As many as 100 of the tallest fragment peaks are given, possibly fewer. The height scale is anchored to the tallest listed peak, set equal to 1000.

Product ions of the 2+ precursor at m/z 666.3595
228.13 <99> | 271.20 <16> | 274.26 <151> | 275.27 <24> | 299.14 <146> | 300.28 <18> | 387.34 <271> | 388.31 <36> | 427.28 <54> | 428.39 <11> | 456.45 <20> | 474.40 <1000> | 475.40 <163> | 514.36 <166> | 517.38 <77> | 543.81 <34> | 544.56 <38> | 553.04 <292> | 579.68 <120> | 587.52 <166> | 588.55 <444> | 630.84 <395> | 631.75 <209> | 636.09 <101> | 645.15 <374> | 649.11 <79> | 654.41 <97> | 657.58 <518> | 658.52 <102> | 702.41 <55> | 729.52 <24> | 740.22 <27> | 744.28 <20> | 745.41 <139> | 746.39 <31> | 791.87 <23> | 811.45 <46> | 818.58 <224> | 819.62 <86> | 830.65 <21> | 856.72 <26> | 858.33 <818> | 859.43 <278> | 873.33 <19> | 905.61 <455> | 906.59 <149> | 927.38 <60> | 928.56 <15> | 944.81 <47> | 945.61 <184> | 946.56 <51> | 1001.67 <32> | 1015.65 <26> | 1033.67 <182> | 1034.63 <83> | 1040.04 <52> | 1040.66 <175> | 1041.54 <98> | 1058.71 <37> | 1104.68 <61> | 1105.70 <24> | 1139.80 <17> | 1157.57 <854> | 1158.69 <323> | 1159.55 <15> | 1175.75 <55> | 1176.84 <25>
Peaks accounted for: [(274.26, "y2"), (387.34, "y3"), (474.40, "y4"), (587.52, "y5"), (658.52, "y6"), (818.58, "y7"), (905.61, "y8"), (1033.67, "y9"), (517.38, "y9^2"), (1104.68, "y10"), (553.04, "y10^2"), (1175.75, "y11"), (588.55, "y11^2"), (228.13, "b2"), (299.14, "b3"), (427.28, "b4"), (514.36, "b5"), (745.41, "b7"), (945.61, "b9"), (1058.71, "b10"), (1157.57, "b11"), (456.45, "y4-H2O"), (1015.65, "y9-H2O"), (1040.66, "b10-H2O"), (271.20, "a3"), (657.58, "precursor-H2O^2"), (388.31, "y3 13C"), (428.39, "b4 13C"), (475.40, "y4 13C"), (746.39, "b7 13C"), (819.62, "y7 13C"), (906.59, "y8 13C"), (946.56, "b9 13C"), (1034.63, "y9 13C"), (1105.70, "y10 13C"), (1158.69, "b11 13C"), (1176.84, "y11 13C")]
Plausible peptides:
* (+43.01)-LAAQSC(+57.02)ALSLVR: 90%
Modified residues: carbamylation on the N-terminus and carbamidomethylation on C6
Calculated monoisotopic mass: 1330.7027 Da
Precursor error: +1.3 ppm
Intensity explained: 68%
Observed mass: 1330.704 Da
Stretches of unproven order: none

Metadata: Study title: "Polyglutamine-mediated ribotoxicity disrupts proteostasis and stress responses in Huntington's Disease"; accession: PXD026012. Species listed for the study: Homo sapiens and Mus musculus. Sample conditions: method: CID, ion trap MS/MS peak list (MaxQuant). The protein sample was treated with trypsin for digestion. MS2 resolution: low (0.5 m/z tolerance).